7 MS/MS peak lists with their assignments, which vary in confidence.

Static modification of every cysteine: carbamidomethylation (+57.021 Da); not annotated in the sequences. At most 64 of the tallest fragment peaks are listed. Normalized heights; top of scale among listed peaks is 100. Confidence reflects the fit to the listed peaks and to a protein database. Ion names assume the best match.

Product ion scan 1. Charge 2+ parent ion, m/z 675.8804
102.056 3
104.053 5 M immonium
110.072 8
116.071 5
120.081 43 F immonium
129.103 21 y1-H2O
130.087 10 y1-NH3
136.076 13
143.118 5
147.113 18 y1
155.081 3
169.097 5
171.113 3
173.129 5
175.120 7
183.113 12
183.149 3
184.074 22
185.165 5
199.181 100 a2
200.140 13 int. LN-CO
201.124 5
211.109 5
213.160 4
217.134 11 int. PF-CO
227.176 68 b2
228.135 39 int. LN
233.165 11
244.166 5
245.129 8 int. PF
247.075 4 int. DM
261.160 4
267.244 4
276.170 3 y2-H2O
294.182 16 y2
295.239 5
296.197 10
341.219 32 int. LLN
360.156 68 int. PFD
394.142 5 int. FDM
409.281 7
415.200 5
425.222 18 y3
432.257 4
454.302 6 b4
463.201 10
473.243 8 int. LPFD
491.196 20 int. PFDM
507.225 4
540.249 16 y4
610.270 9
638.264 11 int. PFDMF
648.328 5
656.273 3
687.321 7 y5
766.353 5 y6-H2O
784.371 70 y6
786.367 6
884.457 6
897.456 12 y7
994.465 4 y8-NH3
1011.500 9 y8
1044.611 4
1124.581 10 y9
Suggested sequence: ILLNLPFDMFK (very strong)
PTMs: none; Error: +3.3 ppm; Matched intensity: 75%; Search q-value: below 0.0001; Taxon: Neurospora crassa; Residues whose order the peaks leave open: none

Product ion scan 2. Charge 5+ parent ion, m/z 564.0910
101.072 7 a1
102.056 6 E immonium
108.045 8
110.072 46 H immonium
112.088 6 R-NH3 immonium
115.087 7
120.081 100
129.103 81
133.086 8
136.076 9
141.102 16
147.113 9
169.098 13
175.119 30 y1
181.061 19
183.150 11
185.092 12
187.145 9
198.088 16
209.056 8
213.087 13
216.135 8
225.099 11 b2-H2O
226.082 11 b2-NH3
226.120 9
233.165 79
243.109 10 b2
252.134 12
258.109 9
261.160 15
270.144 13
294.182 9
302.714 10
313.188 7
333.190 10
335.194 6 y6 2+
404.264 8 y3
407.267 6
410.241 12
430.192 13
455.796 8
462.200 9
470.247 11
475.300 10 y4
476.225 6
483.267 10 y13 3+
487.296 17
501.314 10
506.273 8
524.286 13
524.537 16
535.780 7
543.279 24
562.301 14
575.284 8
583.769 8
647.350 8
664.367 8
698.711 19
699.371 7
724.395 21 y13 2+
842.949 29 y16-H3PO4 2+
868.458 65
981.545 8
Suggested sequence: QNPATLPPSKPAS(ph)PPRAEVEGHATKR (strong)
PTMs: phosphorylation on S13; Error: +2.0 ppm; Matched intensity: 20%; Taxon: Neurospora crassa; Residues whose order the peaks leave open: Q1-N2, P3-S13, P14-E20, G21-H22, T24-K25

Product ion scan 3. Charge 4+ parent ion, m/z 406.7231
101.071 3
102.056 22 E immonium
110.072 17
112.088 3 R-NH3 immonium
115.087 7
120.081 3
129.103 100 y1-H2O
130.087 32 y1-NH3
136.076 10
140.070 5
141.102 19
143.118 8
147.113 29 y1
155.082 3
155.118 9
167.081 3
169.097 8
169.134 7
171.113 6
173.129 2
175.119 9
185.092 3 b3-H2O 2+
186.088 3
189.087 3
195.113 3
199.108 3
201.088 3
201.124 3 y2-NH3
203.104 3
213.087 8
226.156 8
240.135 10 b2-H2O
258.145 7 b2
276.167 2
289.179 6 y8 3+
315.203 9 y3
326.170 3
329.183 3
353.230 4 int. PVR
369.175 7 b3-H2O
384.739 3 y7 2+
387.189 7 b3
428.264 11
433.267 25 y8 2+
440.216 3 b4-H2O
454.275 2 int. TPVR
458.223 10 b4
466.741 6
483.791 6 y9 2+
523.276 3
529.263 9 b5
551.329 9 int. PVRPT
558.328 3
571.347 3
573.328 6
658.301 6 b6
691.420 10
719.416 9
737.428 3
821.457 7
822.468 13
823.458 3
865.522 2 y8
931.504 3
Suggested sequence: KEEAAETPVRPTPAK (very strong)
PTMs: none; Error: +0.3 ppm; Matched intensity: 57%; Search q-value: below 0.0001; Taxon: Neurospora crassa; Residues whose order the peaks leave open: K1-E2, V9-T12, P13-A14

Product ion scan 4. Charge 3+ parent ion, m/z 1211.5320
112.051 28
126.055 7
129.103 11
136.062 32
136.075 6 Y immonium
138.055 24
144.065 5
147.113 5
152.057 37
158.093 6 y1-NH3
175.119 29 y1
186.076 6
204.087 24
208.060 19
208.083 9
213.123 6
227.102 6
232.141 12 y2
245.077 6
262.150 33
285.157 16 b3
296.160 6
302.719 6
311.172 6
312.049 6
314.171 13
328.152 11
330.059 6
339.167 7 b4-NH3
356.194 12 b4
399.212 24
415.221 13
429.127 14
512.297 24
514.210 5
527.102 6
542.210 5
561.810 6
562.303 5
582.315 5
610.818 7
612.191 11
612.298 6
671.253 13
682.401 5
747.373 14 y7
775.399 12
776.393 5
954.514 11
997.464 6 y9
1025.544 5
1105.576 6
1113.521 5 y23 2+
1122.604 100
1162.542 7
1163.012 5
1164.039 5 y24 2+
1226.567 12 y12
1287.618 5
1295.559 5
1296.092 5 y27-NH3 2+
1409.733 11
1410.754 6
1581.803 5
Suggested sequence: GNLAY(ph)AEPEPPSTSSGPSPSTGQNGTASYGESELGR (very weak) or GNLAYAEPEPPSTSSGPS(ph)PSTGQNGTASYGESELGR (very weak) or GNLAYAEPEPPS(ph)TSSGPSPSTGQNGTASYGESELGR (very weak) or GNLAYAEPEPPSTSSGPSPS(ph)TGQNGTASYGESELGR (very weak)

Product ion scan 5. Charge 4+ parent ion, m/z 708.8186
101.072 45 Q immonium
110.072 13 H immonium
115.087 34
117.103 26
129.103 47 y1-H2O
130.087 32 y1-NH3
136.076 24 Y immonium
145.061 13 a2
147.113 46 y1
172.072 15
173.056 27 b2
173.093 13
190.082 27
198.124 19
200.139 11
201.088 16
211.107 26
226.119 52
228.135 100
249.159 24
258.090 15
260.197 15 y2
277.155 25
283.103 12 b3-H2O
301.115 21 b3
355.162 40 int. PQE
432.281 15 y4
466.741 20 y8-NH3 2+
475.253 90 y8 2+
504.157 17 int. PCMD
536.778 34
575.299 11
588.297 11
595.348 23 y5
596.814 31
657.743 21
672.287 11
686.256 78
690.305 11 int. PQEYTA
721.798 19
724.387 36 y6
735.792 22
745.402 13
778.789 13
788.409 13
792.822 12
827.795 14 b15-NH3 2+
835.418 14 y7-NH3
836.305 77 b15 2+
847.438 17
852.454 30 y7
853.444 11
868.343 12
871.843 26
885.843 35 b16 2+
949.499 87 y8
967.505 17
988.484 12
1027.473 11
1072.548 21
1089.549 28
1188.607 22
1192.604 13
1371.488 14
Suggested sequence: DGQPCMDHDRSEGEGVLPQEYTALK (strong)
PTMs: only the fixed ones; Error: -1.3 ppm; Matched intensity: 47%; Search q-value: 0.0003; Taxon: Neurospora crassa; Residues whose order the peaks leave open: D1-G2, P4-G15, T22-A23

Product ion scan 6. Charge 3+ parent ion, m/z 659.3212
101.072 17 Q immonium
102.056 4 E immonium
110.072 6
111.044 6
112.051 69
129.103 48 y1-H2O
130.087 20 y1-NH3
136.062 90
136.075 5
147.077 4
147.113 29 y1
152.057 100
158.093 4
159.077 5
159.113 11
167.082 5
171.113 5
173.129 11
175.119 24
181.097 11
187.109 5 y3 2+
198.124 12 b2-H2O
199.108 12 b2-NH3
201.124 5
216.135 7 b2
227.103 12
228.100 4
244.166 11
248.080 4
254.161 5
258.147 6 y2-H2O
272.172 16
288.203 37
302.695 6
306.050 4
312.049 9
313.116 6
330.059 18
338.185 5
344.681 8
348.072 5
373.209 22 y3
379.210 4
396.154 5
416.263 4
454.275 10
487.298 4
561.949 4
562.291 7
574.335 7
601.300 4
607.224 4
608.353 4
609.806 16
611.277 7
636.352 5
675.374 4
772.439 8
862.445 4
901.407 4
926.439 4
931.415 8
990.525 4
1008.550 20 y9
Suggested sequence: KSTNDT(ph)IQPERPGVPEK (weak) or KST(ph)NDTIQPERPGVPEK (weak) or KS(ph)TNDTIQPERPGVPEK (very weak)
Taxon: Neurospora crassa

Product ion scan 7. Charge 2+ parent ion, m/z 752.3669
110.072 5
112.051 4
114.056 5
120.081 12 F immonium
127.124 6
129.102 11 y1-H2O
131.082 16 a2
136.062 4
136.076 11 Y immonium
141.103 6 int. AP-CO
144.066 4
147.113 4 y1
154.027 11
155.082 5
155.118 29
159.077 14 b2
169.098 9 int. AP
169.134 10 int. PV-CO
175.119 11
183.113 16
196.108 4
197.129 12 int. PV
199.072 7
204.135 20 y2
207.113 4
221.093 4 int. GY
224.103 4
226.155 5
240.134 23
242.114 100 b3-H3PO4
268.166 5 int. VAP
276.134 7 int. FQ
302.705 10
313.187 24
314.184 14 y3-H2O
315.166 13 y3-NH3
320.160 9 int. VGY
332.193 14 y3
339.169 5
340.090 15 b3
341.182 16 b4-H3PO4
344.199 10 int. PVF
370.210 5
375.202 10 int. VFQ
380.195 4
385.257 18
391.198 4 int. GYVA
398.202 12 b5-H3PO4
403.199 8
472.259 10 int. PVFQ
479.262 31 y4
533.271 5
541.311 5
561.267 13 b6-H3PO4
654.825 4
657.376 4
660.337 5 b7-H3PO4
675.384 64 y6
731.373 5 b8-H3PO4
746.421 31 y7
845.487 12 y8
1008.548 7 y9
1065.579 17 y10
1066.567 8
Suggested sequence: SAT(ph)VGYVAPVFQGK (strong)
PTMs: phosphorylation on T3; Error: +1.5 ppm; Matched intensity: 69%; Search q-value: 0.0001; Taxon: Neurospora crassa; Residues whose order the peaks leave open: S1-A2, P9-V10

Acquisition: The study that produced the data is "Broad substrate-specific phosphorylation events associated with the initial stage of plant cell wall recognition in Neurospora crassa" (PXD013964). organism=Neurospora crassa. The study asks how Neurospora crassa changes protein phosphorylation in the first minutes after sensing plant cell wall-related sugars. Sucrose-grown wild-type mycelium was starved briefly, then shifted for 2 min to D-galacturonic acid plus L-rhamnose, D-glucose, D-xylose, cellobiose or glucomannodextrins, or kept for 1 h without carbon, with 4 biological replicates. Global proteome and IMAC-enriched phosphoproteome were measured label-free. Proteolysis was carried out with trypsin. Instrument: Q Exactive.